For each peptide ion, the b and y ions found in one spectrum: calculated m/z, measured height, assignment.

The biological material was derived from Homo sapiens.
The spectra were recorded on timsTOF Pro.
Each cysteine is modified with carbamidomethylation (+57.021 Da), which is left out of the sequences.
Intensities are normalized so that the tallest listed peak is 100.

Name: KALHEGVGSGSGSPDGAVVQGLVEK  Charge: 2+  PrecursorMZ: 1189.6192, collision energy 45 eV
999.583(100) <y10>
735.415(81) <b7>
450.282(70) <b4>
1167.575(44) <b13>
579.325(40) <b5>

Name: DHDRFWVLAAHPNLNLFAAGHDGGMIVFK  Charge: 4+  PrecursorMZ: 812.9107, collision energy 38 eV
674.831(100) <b11++>
502.255(74) <y9++>
478.722(59) <b7++>
902.464(59) <y17++>
675.337(56) <y13++>
566.284(51) <y11++>
393.250(49) <y3>
950.484(47) <b16++>
1095.056(47) <b19++>
606.301(43) <b10++>
731.879(43) <y14++>
570.783(42) <b9++>
1249.609(42) <b22++>
751.417(39) <y7>
1090.557(38) <y21++>
866.444(37) <y8>
1069.521(37) <b8>
601.803(36) <y12++>
950.991(36) <y18++>
1348.655(36) <b11>
1123.566(34) <b20++>
535.264(34) <b8++>
780.379(32) <b13++>
893.942(32) <b15++>
671.290(31) <b5>
294.181(25) <y2>
1211.596(25) <b10>
857.369(23) <b6>
1059.537(23) <b18++>
1131.562(23) <y11>
1349.667(22) <y13>
524.221(21) <b4>
429.188(19) <b6++>
1196.633(19) <y23++>
506.334(17) <y4>
788.901(17) <y15++>
1060.524(17) <y10>
1019.520(16) <y19++>
836.921(15) <b14++>
956.437(15) <b7>
845.443(14) <y16++>
694.396(8) <y6>
1003.503(8) <y9>
530.766(7) <y10++>
637.374(7) <y5>
1140.558(7) <b9>
1202.599(7) <y12>

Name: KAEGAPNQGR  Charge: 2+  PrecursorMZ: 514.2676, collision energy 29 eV
571.295(100) <y5>
828.396(81) <y8>
360.199(79) <y3>
329.182(74) <b3>
699.353(54) <y7>
899.433(53) <y9>
457.241(41) <b5>
642.332(38) <y6>
474.242(35) <y4>
554.293(9) <b6>

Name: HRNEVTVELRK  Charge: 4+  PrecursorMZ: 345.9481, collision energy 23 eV
269.130(100) <b4++>
537.253(50) <b4>
644.409(49) <y5>
318.664(48) <b5++>
416.298(39) <y3>
545.341(37) <y4>
408.210(34) <b3>
636.321(24) <b5>
369.188(21) <b6++>
294.167(21) <b2>
737.369(21) <b6>
303.214(12) <y2>
844.525(6) <y7>
745.457(6) <y6>

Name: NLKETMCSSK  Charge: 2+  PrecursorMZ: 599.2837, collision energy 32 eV
713.296(100) <y6>
321.177(63) <y3>
717.360(58) <b6>
842.338(57) <y7>
481.208(49) <y4>
586.320(46) <b5>
612.248(42) <y5>
234.145(31) <y2>
877.391(27) <b7>
964.423(23) <b8>
485.272(22) <b4>
970.433(11) <y8>

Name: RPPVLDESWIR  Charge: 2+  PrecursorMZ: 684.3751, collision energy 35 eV
450.282(100) <b4>
351.214(99) <b3>
254.161(92) <b2>
690.357(87) <y5>
1080.547(65) <b9>
807.436(64) <b7>
894.468(61) <b8>
1114.589(56) <y9>
678.393(53) <b6>
918.468(44) <y7>
805.384(35) <y6>
474.282(30) <y3>
1211.642(27) <y10>
561.314(13) <y4>

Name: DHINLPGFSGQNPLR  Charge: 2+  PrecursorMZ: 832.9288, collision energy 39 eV
593.304(100) <b5>
253.093(82) <b2>
1072.553(63) <y10>
366.177(53) <b3>
480.220(53) <b4>
771.411(34) <y7>
747.378(29) <b7>
385.256(28) <y3>
690.357(23) <b6>
975.501(22) <y9>
627.357(20) <y5>
894.447(19) <b8>
684.379(14) <y6>
918.479(12) <y8>
1299.680(12) <y12>
1185.637(11) <y11>
1412.765(5) <y13>

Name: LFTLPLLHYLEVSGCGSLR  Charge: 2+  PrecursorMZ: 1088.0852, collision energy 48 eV
835.409(100) <y8>
362.207(90) <b3>
685.428(63) <b6>
475.292(61) <b4>
432.257(45) <y4>
935.571(42) <b8>
736.341(40) <y7>
1377.658(40) <y12>
798.512(34) <b7>
1240.599(34) <y11>
1340.761(34) <b11>
592.287(18) <y5>
964.452(18) <y9>
1077.536(18) <y10>
1098.635(18) <b9>
649.309(16) <y6>
1211.719(16) <b10>

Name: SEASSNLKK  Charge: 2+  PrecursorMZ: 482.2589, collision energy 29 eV
747.436(100) <y7>
676.399(72) <y6>
502.335(42) <y4>
589.367(42) <y5>
288.119(38) <b3>
275.208(34) <y2>
388.292(33) <y3>
217.082(32) <b2>
576.226(28) <b6>
375.151(17) <b4>
876.479(7) <y8>

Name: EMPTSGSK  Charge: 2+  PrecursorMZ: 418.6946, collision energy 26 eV
479.246(100) <y5>
576.299(99) <y6>
378.198(52) <y4>
234.145(48) <y2>
291.166(31) <y3>
459.191(19) <b4>
707.339(6) <y7>

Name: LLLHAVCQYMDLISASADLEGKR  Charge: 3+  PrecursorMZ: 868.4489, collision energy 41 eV
1033.527(100) <y10>
477.318(85) <b4>
517.267(83) <y10++>
672.826(80) <b11++>
1457.728(77) <b12>
473.751(75) <y9++>
753.385(72) <y14++>
729.368(68) <b12++>
468.260(67) <b8++>
1259.695(67) <y12>
573.809(66) <y11++>
785.910(66) <b13++>
1132.544(64) <y20++>
548.355(60) <b5>
717.389(60) <y6>
438.233(59) <y8++>
1098.576(55) <b9>
875.458(54) <y8>
647.424(53) <b6>
935.513(52) <b8>
1028.495(47) <y18++>
549.792(46) <b9++>
630.351(45) <y12++>
807.455(43) <b7>
978.961(43) <y17++>
1374.722(39) <y13>
946.495(37) <y9>
227.175(34) <b2>
615.312(33) <b10++>
1189.086(29) <y21++>
1146.611(26) <y11>
340.259(25) <b3>
602.362(23) <y5>
1344.644(23) <b11>
489.278(22) <y4>
788.426(11) <y7>
829.426(11) <b14++>

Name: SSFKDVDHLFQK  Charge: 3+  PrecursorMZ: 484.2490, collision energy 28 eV
443.743(100) <y7++>
458.712(71) <b8++>
422.240(64) <y3>
588.788(62) <b10++>
501.256(61) <y8++>
565.262(58) <b5>
390.182(57) <b7++>
565.304(56) <y9++>
638.838(55) <y10++>
672.383(52) <y5>
394.208(48) <y6++>
682.354(46) <y11++>
275.171(43) <y2>
916.416(40) <b8>
535.324(38) <y4>
336.695(35) <y5++>
779.357(33) <b7>
515.254(28) <b9++>
652.817(26) <b11++>
1129.600(23) <y9>
1001.505(22) <y8>
450.235(20) <b4>
1029.500(18) <b9>
664.330(18) <b6>
787.410(9) <y6>

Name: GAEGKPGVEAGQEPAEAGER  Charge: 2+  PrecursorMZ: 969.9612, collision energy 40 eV
540.278(100) <b6>
729.353(80) <y7>
1243.555(73) <y12>
443.225(60) <b5>
825.410(60) <b9>
953.469(20) <b11>
696.367(17) <b8>